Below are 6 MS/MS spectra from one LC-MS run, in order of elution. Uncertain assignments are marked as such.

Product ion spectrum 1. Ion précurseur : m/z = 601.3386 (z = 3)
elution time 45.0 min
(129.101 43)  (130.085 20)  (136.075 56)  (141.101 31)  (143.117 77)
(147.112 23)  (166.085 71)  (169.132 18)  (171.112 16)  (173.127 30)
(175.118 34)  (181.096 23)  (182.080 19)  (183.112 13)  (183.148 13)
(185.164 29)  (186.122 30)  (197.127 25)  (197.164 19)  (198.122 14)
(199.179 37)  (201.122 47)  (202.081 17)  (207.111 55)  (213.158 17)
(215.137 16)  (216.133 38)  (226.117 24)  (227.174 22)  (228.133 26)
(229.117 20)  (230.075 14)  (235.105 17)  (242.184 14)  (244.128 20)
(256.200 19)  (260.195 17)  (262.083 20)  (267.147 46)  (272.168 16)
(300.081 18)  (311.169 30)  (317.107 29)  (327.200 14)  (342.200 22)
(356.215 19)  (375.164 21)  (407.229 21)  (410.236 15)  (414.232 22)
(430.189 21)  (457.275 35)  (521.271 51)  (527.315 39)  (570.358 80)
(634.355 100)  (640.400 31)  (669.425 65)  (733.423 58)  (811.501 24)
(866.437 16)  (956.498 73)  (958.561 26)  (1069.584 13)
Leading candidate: [Carbamidomethyl]-KLDILSNDLVINM[Oxidation]LK (confidence 65%); or something else (confidence 35%)
Fragment matches:
(129.101 43) [y1-H2O+]  (130.085 20) [y1-NH3+]  (136.075 56) [unknown]  (141.101 31) [b2-H2O++]  (143.117 77) [unknown]
(147.112 23) [y1+]  (166.085 71) [unknown]  (169.132 18) [unknown]  (171.112 16) [unknown]  (173.127 30) [unknown]
(175.118 34) [unknown]  (181.096 23) [unknown]  (182.080 19) [unknown]  (183.112 13) [unknown]  (183.148 13) [unknown]
(185.164 29) [unknown]  (186.122 30) [b1+]  (197.127 25) [unknown]  (197.164 19) [unknown]  (198.122 14) [unknown]
(199.179 37) [unknown]  (201.122 47) [unknown]  (202.081 17) [unknown]  (207.111 55) [unknown]  (213.158 17) [unknown]
(215.137 16) [unknown]  (216.133 38) [unknown]  (226.117 24) [unknown]  (227.174 22) [unknown]  (228.133 26) [unknown]
(229.117 20) [unknown]  (230.075 14) [unknown]  (235.105 17) [unknown]  (242.184 14) [y2-H2O+]  (244.128 20) [unknown]
(256.200 19) [unknown]  (260.195 17) [y2+]  (262.083 20) [unknown]  (267.147 46) [unknown]  (272.168 16) [unknown]
(300.081 18) [unknown]  (311.169 30) [unknown]  (317.107 29) [int. SND]  (327.200 14) [int. VIN]  (342.200 22) [int. LDI]
(356.215 19) [unknown]  (375.164 21) [int. INM[Oxidation]]  (407.229 21) [y3+]  (410.236 15) [unknown]  (414.232 22) [b3+]
(430.189 21) [int. LSND]  (457.275 35) [y4-CH4SO+]  (521.271 51) [y4+]  (527.315 39) [b4+]  (570.358 80) [y5-CH4SO+]
(634.355 100) [y5+]  (640.400 31) [b5+]  (669.425 65) [y6-CH4SO+]  (733.423 58) [y6+]  (811.501 24) [unknown]
(866.437 16) [unknown]  (956.498 73) [b8+]  (958.561 26) [unknown]  (1069.584 13) [b9+]

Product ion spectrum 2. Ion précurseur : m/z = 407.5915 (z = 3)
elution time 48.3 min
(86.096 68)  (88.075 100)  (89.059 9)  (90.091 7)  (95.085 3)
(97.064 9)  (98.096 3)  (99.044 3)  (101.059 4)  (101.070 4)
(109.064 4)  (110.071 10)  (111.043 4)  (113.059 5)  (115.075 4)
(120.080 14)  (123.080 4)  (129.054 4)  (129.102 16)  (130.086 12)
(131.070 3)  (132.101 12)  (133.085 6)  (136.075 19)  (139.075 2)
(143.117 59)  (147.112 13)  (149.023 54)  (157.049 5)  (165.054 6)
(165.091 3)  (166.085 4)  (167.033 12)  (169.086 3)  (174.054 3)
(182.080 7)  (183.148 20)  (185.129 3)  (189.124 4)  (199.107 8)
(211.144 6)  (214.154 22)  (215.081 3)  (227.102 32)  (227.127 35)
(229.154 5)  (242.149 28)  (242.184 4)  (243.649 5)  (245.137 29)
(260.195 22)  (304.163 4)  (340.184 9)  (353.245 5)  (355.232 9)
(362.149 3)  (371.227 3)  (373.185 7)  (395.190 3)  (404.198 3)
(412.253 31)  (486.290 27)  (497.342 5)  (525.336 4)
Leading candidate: [Carbamidomethyl]-IALGIPLPEIK (confidence 70%); or something else (confidence 30%)
Fragment matches:
(86.096 68) [L/I immonium]  (88.075 100) [unknown]  (89.059 9) [unknown]  (90.091 7) [unknown]  (95.085 3) [unknown]
(97.064 9) [unknown]  (98.096 3) [unknown]  (99.044 3) [unknown]  (101.059 4) [unknown]  (101.070 4) [unknown]
(109.064 4) [unknown]  (110.071 10) [unknown]  (111.043 4) [unknown]  (113.059 5) [unknown]  (115.075 4) [unknown]
(120.080 14) [unknown]  (123.080 4) [unknown]  (129.054 4) [unknown]  (129.102 16) [y1-H2O+]  (130.086 12) [y1-NH3+]
(131.070 3) [unknown]  (132.101 12) [unknown]  (133.085 6) [unknown]  (136.075 19) [unknown]  (139.075 2) [unknown]
(143.117 59) [a1+]  (147.112 13) [y1+]  (149.023 54) [unknown]  (157.049 5) [unknown]  (165.054 6) [unknown]
(165.091 3) [unknown]  (166.085 4) [unknown]  (167.033 12) [unknown]  (169.086 3) [unknown]  (174.054 3) [unknown]
(182.080 7) [unknown]  (183.148 20) [unknown]  (185.129 3) [unknown]  (189.124 4) [unknown]  (199.107 8) [unknown]
(211.144 6) [unknown]  (214.154 22) [a2+]  (215.081 3) [unknown]  (227.102 32) [unknown]  (227.127 35) [unknown]
(229.154 5) [unknown]  (242.149 28) [b2+]  (242.184 4) [y2-H2O+]  (243.649 5) [y4++]  (245.137 29) [unknown]
(260.195 22) [y2+]  (304.163 4) [unknown]  (340.184 9) [int. LPE]  (353.245 5) [unknown]  (355.232 9) [b3+]
(362.149 3) [unknown]  (371.227 3) [y3-H2O+]  (373.185 7) [unknown]  (395.190 3) [unknown]  (404.198 3) [unknown]
(412.253 31) [b4+]  (486.290 27) [y4+]  (497.342 5) [a5+]  (525.336 4) [b5+]

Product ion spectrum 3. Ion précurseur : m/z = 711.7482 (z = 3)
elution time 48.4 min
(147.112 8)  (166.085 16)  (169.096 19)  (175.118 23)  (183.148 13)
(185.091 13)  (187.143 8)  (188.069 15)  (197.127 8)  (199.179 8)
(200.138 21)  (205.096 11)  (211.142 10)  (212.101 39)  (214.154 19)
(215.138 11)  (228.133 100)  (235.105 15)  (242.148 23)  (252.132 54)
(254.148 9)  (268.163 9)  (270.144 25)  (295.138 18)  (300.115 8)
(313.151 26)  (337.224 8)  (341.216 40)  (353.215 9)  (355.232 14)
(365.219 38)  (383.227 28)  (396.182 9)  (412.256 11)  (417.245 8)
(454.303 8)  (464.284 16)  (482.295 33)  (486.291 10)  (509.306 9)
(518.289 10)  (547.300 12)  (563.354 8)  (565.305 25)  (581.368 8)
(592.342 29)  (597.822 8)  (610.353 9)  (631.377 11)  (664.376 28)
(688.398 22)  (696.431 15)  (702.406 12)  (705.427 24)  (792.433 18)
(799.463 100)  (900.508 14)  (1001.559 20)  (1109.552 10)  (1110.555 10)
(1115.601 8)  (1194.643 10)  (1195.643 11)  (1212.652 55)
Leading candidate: [Carbamidomethyl]-LGIPATIVVPNTTPALTIER (confidence 75%); or something else (confidence 25%)
Fragment matches:
(147.112 8) [unknown]  (166.085 16) [unknown]  (169.096 19) [int. PA]  (175.118 23) [y1+]  (183.148 13) [int. IP-CO]
(185.091 13) [unknown]  (187.143 8) [int. TI-CO]  (188.069 15) [unknown]  (197.127 8) [int. VP]  (199.179 8) [unknown]
(200.138 21) [a2+]  (205.096 11) [unknown]  (211.142 10) [int. IP]  (212.101 39) [int. PN]  (214.154 19) [unknown]
(215.138 11) [int. TI]  (228.133 100) [b2+]  (235.105 15) [unknown]  (242.148 23) [unknown]  (252.132 54) [int. PAT-H2O]
(254.148 9) [unknown]  (268.163 9) [int. GIP]  (270.144 25) [int. PAT]  (295.138 18) [int. PNT-H2O]  (300.115 8) [unknown]
(313.151 26) [int. PNT]  (337.224 8) [unknown]  (341.216 40) [b3+]  (353.215 9) [unknown]  (355.232 14) [unknown]
(365.219 38) [unknown]  (383.227 28) [int. IPAT]  (396.182 9) [unknown]  (412.256 11) [unknown]  (417.245 8) [y3+]
(454.303 8) [unknown]  (464.284 16) [unknown]  (482.295 33) [int. PATIV]  (486.291 10) [unknown]  (509.306 9) [b5+]
(518.289 10) [y4+]  (547.300 12) [unknown]  (563.354 8) [unknown]  (565.305 25) [unknown]  (581.368 8) [unknown]
(592.342 29) [b6-H2O+]  (597.822 8) [y11-H2O++]  (610.353 9) [b6+]  (631.377 11) [y5+]  (664.376 28) [unknown]
(688.398 22) [unknown]  (696.431 15) [unknown]  (702.406 12) [y6+]  (705.427 24) [b7-H2O+]  (792.433 18) [unknown]
(799.463 100) [y7+]  (900.508 14) [y8+]  (1001.559 20) [y9+]  (1109.552 10) [unknown]  (1110.555 10) [unknown]
(1115.601 8) [y10+]  (1194.643 10) [y11-H2O+]  (1195.643 11) [y11-H2O+ isotope]  (1212.652 55) [y11+]

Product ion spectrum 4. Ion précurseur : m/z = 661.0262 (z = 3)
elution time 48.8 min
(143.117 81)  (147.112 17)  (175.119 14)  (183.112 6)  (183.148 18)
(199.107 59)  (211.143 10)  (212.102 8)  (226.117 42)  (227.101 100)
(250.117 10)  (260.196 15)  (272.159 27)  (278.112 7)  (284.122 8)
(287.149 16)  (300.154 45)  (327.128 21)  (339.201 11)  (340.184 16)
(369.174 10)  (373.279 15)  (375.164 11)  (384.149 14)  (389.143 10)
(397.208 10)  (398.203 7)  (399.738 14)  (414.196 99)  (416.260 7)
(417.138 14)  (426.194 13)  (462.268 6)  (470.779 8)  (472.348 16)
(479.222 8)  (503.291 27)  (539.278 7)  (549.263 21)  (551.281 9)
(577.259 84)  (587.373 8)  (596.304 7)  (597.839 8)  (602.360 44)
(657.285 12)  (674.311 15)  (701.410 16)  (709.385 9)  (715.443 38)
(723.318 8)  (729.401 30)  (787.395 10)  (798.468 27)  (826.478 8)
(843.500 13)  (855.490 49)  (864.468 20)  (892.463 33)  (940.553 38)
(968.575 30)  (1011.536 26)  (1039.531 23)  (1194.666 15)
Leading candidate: [Carbamidomethyl]-LENYPIPELGPNDVLLK (confidence 75%); or something else (confidence 25%)
Fragment matches:
(143.117 81) [a1+]  (147.112 17) [y1+]  (175.119 14) [unknown]  (183.112 6) [unknown]  (183.148 18) [int. PI-CO]
(199.107 59) [int. PE-CO]  (211.143 10) [int. PI]  (212.102 8) [int. PN]  (226.117 42) [unknown]  (227.101 100) [int. PE]
(250.117 10) [int. NY-CO]  (260.196 15) [y2+]  (272.159 27) [a2+]  (278.112 7) [int. NY]  (284.122 8) [unknown]
(287.149 16) [unknown]  (300.154 45) [b2+]  (327.128 21) [int. PND]  (339.201 11) [unknown]  (340.184 16) [int. IPE]
(369.174 10) [unknown]  (373.279 15) [y3+]  (375.164 11) [int. NYP]  (384.149 14) [int. GPND]  (389.143 10) [unknown]
(397.208 10) [int. PELG]  (398.203 7) [unknown]  (399.738 14) [y7++]  (414.196 99) [b3+]  (416.260 7) [unknown]
(417.138 14) [unknown]  (426.194 13) [int. PNDV]  (462.268 6) [unknown]  (470.779 8) [unknown]  (472.348 16) [y4+]
(479.222 8) [unknown]  (503.291 27) [unknown]  (539.278 7) [int. PNDVL]  (549.263 21) [a4+]  (551.281 9) [unknown]
(577.259 84) [b4+]  (587.373 8) [y5+]  (596.304 7) [unknown]  (597.839 8) [y11++]  (602.360 44) [unknown]
(657.285 12) [b5-NH3+]  (674.311 15) [b5+]  (701.410 16) [y6+]  (709.385 9) [unknown]  (715.443 38) [unknown]
(723.318 8) [unknown]  (729.401 30) [unknown]  (787.395 10) [b6+]  (798.468 27) [y7+]  (826.478 8) [unknown]
(843.500 13) [unknown]  (855.490 49) [y8+]  (864.468 20) [unknown]  (892.463 33) [unknown]  (940.553 38) [unknown]
(968.575 30) [y9+]  (1011.536 26) [unknown]  (1039.531 23) [unknown]  (1194.666 15) [y11+]

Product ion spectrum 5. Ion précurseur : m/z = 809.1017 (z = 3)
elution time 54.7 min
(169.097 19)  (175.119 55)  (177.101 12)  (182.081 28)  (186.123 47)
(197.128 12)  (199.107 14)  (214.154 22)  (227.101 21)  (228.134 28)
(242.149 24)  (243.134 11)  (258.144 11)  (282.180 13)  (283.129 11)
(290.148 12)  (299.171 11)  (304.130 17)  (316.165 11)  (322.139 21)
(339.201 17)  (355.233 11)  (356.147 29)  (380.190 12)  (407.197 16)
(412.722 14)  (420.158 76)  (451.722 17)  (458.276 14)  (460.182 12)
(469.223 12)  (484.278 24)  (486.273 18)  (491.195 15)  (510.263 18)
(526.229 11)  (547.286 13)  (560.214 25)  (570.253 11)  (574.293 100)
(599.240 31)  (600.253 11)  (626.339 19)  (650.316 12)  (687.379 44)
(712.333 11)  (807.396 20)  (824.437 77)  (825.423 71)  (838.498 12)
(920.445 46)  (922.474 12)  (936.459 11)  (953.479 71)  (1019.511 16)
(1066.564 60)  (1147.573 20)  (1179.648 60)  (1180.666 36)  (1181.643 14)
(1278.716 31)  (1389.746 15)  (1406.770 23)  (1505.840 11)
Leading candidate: [Carbamidomethyl]-KFDVNTSAVQVLIEHIGNLDR (confidence 90%)
Elemental formula: C106H173N31O34
Theoretical neutral mass: 2424.2761 Da
Residues the ladder does not order: F2-V4, N5-A8, G17-L19
Fragment matches:
(169.097 19) [unknown]  (175.119 55) [y1+]  (177.101 12) [unknown]  (182.081 28) [unknown]  (186.123 47) [b1+]
(197.128 12) [unknown]  (199.107 14) [unknown]  (214.154 22) [unknown]  (227.101 21) [unknown]  (228.134 28) [int. VQ]
(242.149 24) [unknown]  (243.134 11) [int. IE]  (258.144 11) [int. SAV]  (282.180 13) [unknown]  (283.129 11) [unknown]
(290.148 12) [y2+]  (299.171 11) [int. AVQ]  (304.130 17) [unknown]  (316.165 11) [b2-NH3+]  (322.139 21) [unknown]
(339.201 17) [unknown]  (355.233 11) [unknown]  (356.147 29) [unknown]  (380.190 12) [int. IEH]  (407.197 16) [unknown]
(412.722 14) [y7++]  (420.158 76) [unknown]  (451.722 17) [b8-H2O++]  (458.276 14) [unknown]  (460.182 12) [unknown]
(469.223 12) [unknown]  (484.278 24) [unknown]  (486.273 18) [unknown]  (491.195 15) [unknown]  (510.263 18) [b9++]
(526.229 11) [unknown]  (547.286 13) [b4+]  (560.214 25) [unknown]  (570.253 11) [unknown]  (574.293 100) [y5+]
(599.240 31) [unknown]  (600.253 11) [unknown]  (626.339 19) [unknown]  (650.316 12) [unknown]  (687.379 44) [y6+]
(712.333 11) [unknown]  (807.396 20) [unknown]  (824.437 77) [y7+]  (825.423 71) [unknown]  (838.498 12) [unknown]
(920.445 46) [b8+]  (922.474 12) [unknown]  (936.459 11) [y8-NH3+]  (953.479 71) [y8+]  (1019.511 16) [b9+]
(1066.564 60) [y9+]  (1147.573 20) [b10+]  (1179.648 60) [y10+]  (1180.666 36) [unknown]  (1181.643 14) [unknown]
(1278.716 31) [y11+]  (1389.746 15) [y12-NH3+]  (1406.770 23) [y12+]  (1505.840 11) [y13+]

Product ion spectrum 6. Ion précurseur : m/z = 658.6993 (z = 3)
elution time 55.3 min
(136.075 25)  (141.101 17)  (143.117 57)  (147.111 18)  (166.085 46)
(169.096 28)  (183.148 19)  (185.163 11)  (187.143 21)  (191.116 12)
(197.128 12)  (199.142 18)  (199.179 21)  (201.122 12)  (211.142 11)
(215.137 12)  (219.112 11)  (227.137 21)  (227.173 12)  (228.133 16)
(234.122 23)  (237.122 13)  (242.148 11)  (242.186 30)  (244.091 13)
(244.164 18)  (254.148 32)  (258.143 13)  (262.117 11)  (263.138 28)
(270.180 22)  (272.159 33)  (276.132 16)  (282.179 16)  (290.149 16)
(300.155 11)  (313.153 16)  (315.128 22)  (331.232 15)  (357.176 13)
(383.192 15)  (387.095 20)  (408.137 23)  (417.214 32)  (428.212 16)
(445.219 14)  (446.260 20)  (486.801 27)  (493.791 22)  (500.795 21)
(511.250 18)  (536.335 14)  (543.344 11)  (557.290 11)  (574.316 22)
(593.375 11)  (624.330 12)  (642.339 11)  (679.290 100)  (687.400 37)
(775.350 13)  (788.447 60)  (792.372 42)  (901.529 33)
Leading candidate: [Carbamidomethyl]-ITYEDLPAIITIQDAIK (confidence 75%); or something else (confidence 25%)
Fragment matches:
(136.075 25) [Y immonium]  (141.101 17) [int. PA-CO]  (143.117 57) [a1+]  (147.111 18) [y1+]  (166.085 46) [unknown]
(169.096 28) [int. PA]  (183.148 19) [int. LP-CO]  (185.163 11) [unknown]  (187.143 21) [int. IT-CO]  (191.116 12) [unknown]
(197.128 12) [int. IT-H2O]  (199.142 18) [unknown]  (199.179 21) [int. II-CO]  (201.122 12) [unknown]  (211.142 11) [int. LP]
(215.137 12) [int. IT]  (219.112 11) [unknown]  (227.137 21) [unknown]  (227.173 12) [int. II]  (228.133 16) [unknown]
(234.122 23) [unknown]  (237.122 13) [unknown]  (242.148 11) [int. IQ]  (242.186 30) [y2-H2O+]  (244.091 13) [int. QD]
(244.164 18) [a2+]  (254.148 32) [b2-H2O+]  (258.143 13) [unknown]  (262.117 11) [unknown]  (263.138 28) [unknown]
(270.180 22) [unknown]  (272.159 33) [b2+]  (276.132 16) [unknown]  (282.179 16) [int. LPA]  (290.149 16) [unknown]
(300.155 11) [int. DAI]  (313.153 16) [unknown]  (315.128 22) [int. QDA]  (331.232 15) [y3+]  (357.176 13) [int. IQD]
(383.192 15) [unknown]  (387.095 20) [unknown]  (408.137 23) [int. YED]  (417.214 32) [b3-H2O+]  (428.212 16) [int. IQDA]
(445.219 14) [unknown]  (446.260 20) [y4+]  (486.801 27) [unknown]  (493.791 22) [unknown]  (500.795 21) [unknown]
(511.250 18) [unknown]  (536.335 14) [unknown]  (543.344 11) [unknown]  (557.290 11) [y5-NH3+]  (574.316 22) [y5+]
(593.375 11) [unknown]  (624.330 12) [unknown]  (642.339 11) [unknown]  (679.290 100) [b5+]  (687.400 37) [y6+]
(775.350 13) [unknown]  (788.447 60) [y7+]  (792.372 42) [b6+]  (901.529 33) [y8+]

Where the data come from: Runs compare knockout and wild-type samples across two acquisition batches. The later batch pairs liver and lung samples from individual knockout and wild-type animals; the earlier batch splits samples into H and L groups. The protein sample was treated with trypsin for digestion. The fragments were produced by HCD.